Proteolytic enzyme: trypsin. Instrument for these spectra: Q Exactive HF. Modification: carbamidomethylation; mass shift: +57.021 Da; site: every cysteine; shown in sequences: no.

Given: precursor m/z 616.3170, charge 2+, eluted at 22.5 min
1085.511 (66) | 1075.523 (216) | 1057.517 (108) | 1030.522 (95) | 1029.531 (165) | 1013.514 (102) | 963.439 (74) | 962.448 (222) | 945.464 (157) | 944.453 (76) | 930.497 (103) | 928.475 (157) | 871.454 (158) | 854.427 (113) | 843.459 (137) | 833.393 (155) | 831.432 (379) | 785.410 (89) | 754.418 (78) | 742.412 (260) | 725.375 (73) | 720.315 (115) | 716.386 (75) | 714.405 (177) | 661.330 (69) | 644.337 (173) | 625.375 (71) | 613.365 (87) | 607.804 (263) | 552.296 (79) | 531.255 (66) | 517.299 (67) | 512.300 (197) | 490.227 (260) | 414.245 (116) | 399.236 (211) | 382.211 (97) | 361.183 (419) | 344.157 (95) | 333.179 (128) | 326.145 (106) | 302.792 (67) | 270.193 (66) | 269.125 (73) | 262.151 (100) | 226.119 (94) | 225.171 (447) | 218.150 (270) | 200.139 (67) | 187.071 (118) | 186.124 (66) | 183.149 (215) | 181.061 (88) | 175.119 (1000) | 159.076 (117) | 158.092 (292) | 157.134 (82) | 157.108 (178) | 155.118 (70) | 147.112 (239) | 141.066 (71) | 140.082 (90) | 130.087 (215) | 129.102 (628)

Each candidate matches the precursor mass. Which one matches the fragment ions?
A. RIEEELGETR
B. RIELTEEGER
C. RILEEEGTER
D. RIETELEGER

B.

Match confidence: very strong
Peak annotations: 157.108 y1-H2O, 158.092 y1-NH3, 159.076 internal EG-CO, 175.119 y1, 187.071 internal EG, 270.193 b2, 344.157 y3-NH3, 361.183 y3, 382.211 b3-NH3, 399.236 b3, 490.227 y4, 607.804 precursor-NH3²⁺, 613.365 b5, 720.315 y6, 725.375 b6-NH3, 742.412 b6, 833.393 y7, 843.459 a7, 854.427 b7-NH3, 871.454 b7, 928.475 b8, 962.448 y8, 1057.517 b9, 1075.523 y9